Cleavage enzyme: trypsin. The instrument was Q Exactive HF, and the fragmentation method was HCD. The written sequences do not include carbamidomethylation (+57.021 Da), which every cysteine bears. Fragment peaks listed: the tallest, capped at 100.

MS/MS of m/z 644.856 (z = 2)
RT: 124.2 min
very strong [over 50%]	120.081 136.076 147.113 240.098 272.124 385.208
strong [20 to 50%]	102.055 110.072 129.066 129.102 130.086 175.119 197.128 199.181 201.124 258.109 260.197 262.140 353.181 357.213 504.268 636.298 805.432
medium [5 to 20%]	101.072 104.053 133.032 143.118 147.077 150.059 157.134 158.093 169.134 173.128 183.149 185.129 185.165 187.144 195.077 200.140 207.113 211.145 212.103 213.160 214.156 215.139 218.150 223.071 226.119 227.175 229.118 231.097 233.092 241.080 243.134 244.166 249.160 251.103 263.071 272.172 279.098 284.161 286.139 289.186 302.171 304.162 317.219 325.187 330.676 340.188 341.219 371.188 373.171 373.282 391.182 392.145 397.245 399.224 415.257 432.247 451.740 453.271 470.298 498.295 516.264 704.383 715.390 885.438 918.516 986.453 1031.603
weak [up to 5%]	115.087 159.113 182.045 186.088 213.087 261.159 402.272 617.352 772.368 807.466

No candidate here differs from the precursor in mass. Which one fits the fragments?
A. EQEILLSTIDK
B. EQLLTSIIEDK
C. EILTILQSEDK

The answer is B. The b and y ions that match come to 4 for A, 10 for B and 4 for C.

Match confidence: 0.99
Identified fragments: 101.072 -> Q immonium | 102.055 -> a1 | 129.102 -> y1-H2O | 130.086 -> y1-NH3 | 147.113 -> y1 | 240.098 -> b2-H2O | 241.080 -> b2-NH3 | 258.109 -> b2 | 262.140 -> y2 | 284.161 -> int. LTS-H2O | 302.171 -> int. LTS | 353.181 -> b3-H2O | 373.171 -> y3-H2O | 391.182 -> y3 | 415.257 -> int. LLTS | 504.268 -> y4 | 617.352 -> y5 | 704.383 -> y6 | 805.432 -> y7 | 918.516 -> y8 | 1031.603 -> y9